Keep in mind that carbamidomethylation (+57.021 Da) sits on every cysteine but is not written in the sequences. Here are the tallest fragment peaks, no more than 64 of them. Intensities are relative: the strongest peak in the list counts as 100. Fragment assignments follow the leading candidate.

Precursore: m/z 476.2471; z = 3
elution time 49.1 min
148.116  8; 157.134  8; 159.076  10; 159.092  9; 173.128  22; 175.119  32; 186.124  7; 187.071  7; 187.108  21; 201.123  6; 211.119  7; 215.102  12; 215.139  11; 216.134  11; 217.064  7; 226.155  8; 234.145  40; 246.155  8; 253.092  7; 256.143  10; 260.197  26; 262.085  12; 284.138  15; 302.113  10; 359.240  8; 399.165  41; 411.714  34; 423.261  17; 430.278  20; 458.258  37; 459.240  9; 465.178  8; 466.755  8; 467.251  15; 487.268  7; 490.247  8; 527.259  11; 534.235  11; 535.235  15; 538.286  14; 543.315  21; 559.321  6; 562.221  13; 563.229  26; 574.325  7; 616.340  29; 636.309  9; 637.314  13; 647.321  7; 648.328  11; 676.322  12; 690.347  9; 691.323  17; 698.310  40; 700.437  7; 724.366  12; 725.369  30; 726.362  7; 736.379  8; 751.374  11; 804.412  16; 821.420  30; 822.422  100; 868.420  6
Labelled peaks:
- y1, 175.119
- b2-NH3, 211.119
- y2, 246.155
- y3, 359.240
- y4, 430.278
- y5, 559.321
- y6, 616.340
- b6, 698.310
- b8, 868.420
First choice: ARPEEDLGEALAR [99%]
Error: -1.2 ppm | Intensity explained: 15% | Backbone bonds with an ion: 7 of 12 | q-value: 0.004 | Organism: Cupriavidus metallidurans | Observed mass: 1425.719 Da | Cleavage: one end was not made by the enzyme | Order not fixed by the main ion series: A1-D6

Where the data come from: Source organism: Cupriavidus metallidurans CH34. The sample: medium: Tris-buffered mineral salt medium with sodium gluconate. The digestion used trypsin. Instrument: Orbitrap Exploris 480, HCD.